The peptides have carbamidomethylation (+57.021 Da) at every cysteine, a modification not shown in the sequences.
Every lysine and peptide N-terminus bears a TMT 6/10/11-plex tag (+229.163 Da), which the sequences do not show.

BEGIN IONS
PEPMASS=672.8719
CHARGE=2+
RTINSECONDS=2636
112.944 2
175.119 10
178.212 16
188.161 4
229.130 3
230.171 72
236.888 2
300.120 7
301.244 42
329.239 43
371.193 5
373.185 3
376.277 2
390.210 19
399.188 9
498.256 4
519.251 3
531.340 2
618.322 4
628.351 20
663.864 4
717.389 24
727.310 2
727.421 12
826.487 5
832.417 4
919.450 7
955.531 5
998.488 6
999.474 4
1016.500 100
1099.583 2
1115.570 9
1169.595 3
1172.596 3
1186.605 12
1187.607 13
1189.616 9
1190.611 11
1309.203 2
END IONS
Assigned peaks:
175.119: y1+ +R
390.210: y4+ +GSA
519.251: y5+ +E
618.322: y6+ +V
717.389: y7+ +V
832.417: y8+ +D
919.450: y9+ +S
1016.500: y10+ +P
329.239: b1+ +V
628.351: b4+ +PSD
727.421: b5+ +V
826.487: b6+ +V
955.531: b7+ +E
1099.583: b9+ +GS
229.130: y2-NH3+
373.185: y4-NH3+
998.488: y10-H2O+
999.474: y10-NH3+
301.244: a1+
663.864: prec-H2O++
300.120: int. PSD
399.188: int. PSDV
498.256: int. PSDVV
230.171: intact tag
Proposed peptides:
1. VPSDVVEGSAR (99%)
Chemical formula: C54[13C]4H98N15[15N]O20; Calculated mass: 1343.7248 Da; Error: +3.3 ppm; Intensity explained: 81%; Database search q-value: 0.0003; Neutral mass: 1343.729 Da

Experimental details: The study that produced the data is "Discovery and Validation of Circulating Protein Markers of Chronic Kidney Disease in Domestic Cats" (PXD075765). Organism of origin: Felis catus. Digested with trypsin. Instrument: Orbitrap Fusion Lumos.